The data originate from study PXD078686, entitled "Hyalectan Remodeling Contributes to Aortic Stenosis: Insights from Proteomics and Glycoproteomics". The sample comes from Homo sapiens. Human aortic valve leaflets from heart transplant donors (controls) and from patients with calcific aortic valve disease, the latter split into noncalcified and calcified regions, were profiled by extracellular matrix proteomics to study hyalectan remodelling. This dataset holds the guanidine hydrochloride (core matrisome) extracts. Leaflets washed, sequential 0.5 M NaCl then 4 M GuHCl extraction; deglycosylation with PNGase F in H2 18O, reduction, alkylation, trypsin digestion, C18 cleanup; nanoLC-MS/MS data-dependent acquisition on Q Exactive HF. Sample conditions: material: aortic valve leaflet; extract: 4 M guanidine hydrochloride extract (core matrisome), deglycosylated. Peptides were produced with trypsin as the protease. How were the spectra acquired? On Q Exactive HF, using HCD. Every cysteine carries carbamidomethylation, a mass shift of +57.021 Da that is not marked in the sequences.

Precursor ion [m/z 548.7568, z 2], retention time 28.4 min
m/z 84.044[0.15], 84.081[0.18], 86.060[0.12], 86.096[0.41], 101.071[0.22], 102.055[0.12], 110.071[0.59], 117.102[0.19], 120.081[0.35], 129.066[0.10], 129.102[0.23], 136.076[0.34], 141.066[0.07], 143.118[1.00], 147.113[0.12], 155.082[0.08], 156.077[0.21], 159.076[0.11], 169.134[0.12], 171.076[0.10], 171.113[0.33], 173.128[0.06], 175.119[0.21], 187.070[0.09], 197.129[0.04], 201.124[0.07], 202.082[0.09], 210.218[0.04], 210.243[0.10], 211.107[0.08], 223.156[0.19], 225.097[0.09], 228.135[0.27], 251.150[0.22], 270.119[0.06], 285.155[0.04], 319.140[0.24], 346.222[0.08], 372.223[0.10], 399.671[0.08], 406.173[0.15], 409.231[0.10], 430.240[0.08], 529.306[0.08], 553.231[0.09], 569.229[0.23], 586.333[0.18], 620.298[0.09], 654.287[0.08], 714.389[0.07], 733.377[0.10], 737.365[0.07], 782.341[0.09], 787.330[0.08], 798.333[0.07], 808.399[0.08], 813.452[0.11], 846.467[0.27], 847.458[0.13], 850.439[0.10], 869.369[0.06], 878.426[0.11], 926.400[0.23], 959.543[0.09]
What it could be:
- AVGSGATFSHY | 99%
PTMs: none | Bond coverage: 6 of 10 | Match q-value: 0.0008 | Neutral mass: 1095.499 Da | Peptide ends: one end was not made by the enzyme | Order not shown by the fragments: A1-V2, G5-A6, T7-F8, H10-Y11
Peak annotations: y2 at 319.140 | y3 at 406.173 | y5 at 654.287 | y7 at 782.341 | y8 at 869.369 | y9 at 926.400 | b2 at 171.113 | b3 at 228.135 | a2 at 143.118 | internal GSG at 202.082 | H immonium at 110.071 | F immonium at 120.081 | Y immonium at 136.076